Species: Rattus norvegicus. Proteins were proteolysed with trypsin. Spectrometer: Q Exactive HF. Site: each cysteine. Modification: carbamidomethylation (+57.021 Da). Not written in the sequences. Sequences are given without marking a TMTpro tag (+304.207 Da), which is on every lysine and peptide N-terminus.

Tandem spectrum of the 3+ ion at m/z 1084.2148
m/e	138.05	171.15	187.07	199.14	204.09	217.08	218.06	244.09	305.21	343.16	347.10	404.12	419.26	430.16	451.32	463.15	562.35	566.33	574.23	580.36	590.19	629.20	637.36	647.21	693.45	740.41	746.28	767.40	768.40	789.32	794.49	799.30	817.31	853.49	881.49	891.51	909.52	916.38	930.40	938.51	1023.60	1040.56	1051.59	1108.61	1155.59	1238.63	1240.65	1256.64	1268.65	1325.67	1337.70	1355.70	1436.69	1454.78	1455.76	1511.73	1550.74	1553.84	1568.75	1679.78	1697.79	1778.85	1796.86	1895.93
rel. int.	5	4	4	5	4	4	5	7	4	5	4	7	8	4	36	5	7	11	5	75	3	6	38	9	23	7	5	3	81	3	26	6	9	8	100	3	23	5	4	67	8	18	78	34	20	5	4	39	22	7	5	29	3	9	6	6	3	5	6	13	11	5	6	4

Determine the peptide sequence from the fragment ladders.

Precursor neutral mass is 3249.623 Da (m/z 1084.2148, charge state 3+).

y ladder, starting at 19.018 for water plus a proton, read from the C-terminus:
y1 451.32: +432.30 = K(+304.21)
y2 580.36: +129.04 = E
y3 693.45: +113.09 = L/I
y4 794.49: +101.04 = T
y5 909.52: +115.03 = D
y6 1040.56: +131.04 = M
y7 1155.59: +115.03 = D
y8 1256.64: +101.05 = T
y9 1355.70: +99.06 = V
y10 1454.78: +99.08 = V
y11 1553.84: +99.06 = V
Gap from the last y ion to MH+: 1696.79 = a gap that this step does not resolve

Here is the b series, read from the N-terminus and starting from a proton (1.007):
b1 419.26: +418.25 = N with the terminal +304.21
b2 566.33: +147.07 = F
b3 637.36: +71.03 = A
b4 768.40: +131.04 = M
b5 881.49: +113.09 = L/I
b6 938.51: +57.02 = G
b7 1051.59: +113.08 = L/I
b8 1108.61: +57.02 = G
b9 1268.65: +160.04 = C(+57.02)
b10 1325.67: +57.02 = G
b ion 1511.73: +186.06 = possibly W, or A + D, or E + G
b ion 1568.75: +57.02 = G
b ion 1697.79: +129.04 = E
b ion 1796.86: +99.07 = V
b ion 1895.93: +99.07 = V

Partial sequence: NFAMLGLGCG(186.06 Da)GEVVVTDMDTLEK. I and L are not distinguished.

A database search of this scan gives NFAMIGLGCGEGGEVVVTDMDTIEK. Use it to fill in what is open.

186.06: EG, 186.064 by calculation
Whole peptide: calculated 3249.622 Da, measured 3249.623.

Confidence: 0.99
What each peak is:
171.15  internal VV-CO
187.07  internal GE
199.14  internal VV
217.08  internal TD
218.06  internal GC
244.09  internal GEG
305.21  cleaved tag
343.16  internal GGEV
347.10  internal CGE
404.12  internal GCGE
419.26  b1
451.32  y1
463.15  internal TDMD
562.35  y2-H2O
566.33  b2
580.36  y2
637.36  b3
693.45  y3
740.41  a4
768.40  b4
794.49  y4
853.49  a5
881.49  b5
891.51  y5-H2O
909.52  y5
938.51  b6
1023.60  a7
1040.56  y6
1051.59  b7
1108.61  b8
1155.59  y7
1238.63  y8-H2O
1240.65  a9
1256.64  y8
1268.65  b9
1325.67  b10
1337.70  y9-H2O
1355.70  y9
1436.69  b11-H2O
1454.78  y10
1511.73  b12
1550.74  b13-H2O
1553.84  y11
1568.75  b13
1679.78  b14-H2O
1697.79  b14
1778.85  b15-H2O
1796.86  b15
1895.93  b16